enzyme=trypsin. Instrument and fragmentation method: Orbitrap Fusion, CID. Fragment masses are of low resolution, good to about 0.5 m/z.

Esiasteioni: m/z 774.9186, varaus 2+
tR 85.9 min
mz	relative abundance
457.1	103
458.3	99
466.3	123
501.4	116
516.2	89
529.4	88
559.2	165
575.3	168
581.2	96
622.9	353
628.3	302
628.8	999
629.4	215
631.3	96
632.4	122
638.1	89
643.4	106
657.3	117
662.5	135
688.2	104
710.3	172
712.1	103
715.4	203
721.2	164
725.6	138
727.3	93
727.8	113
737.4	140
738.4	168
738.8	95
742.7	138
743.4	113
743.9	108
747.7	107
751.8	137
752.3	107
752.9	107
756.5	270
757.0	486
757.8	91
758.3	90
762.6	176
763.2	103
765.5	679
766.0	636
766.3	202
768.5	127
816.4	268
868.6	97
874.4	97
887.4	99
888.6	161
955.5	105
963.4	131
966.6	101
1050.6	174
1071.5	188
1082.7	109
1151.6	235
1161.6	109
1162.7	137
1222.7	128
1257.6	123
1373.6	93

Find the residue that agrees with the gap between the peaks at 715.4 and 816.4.
Gap: 101.0 | Match: threonine (T) | Residue mass: 101.0

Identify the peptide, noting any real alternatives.
TPQATSFTSVQLLR
Confidence: confident

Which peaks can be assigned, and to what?
529.4	y4
628.3	y5
715.4	y6
765.5	parent-18(2+)
816.4	y7
963.4	y8
1050.6	y9
1151.6	y10
1222.7	y11

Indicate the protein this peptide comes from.
DNA-directed RNA polymerase I subunit RPA49 (AB1Y20_021404, A0AB34JJP0), residues 26 to 39.